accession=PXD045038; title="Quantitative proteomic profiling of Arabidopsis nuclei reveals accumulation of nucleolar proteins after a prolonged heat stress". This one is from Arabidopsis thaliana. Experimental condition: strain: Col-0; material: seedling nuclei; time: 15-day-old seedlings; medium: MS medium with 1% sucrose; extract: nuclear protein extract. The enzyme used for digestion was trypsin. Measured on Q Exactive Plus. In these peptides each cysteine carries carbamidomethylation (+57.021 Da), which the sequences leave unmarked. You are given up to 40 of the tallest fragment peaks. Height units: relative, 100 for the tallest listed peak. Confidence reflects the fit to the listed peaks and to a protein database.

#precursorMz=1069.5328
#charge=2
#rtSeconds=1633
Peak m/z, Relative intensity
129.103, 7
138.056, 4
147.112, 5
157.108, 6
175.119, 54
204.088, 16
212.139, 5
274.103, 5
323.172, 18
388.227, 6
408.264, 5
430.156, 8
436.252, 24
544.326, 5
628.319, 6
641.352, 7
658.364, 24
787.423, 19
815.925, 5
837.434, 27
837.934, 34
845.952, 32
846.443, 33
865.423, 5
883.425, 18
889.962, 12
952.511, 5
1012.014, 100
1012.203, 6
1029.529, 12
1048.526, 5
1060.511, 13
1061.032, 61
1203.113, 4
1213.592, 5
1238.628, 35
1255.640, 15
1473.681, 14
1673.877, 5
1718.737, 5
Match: DASSSPPQLPEIEENRNVR
Probability: 0.99
Modifications: none | Calculated monoisotopic mass: 2137.0400 Da | Matched intensity: 79% | Bonds covered: 10 of 18 | Precursor neutral mass: 2137.051 Da | Order taken from the database: A2-S3, P6-L9, P10-E11, I12-E13, N17-V18
Annotated peaks:
mz,ion
157.108,y1-H2O
175.119,y1
274.103,b3
323.172,internal-PPQ
388.227,y3
430.156,b5-H2O
436.252,internal-PPQL
544.326,y4
628.319,y10^2+
641.352,y5-NH3
658.364,y5
787.423,y6
837.434,y14-NH3^2+
837.934,y14-NH3^2+ M+1
845.952,y14^2+
883.425,b9
1012.014,y18^2+
1029.529,y8
1060.511,precursor-H2O^2+
1061.032,precursor-NH3^2+
1238.628,y10-NH3
1255.640,y10
1673.877,y14-NH3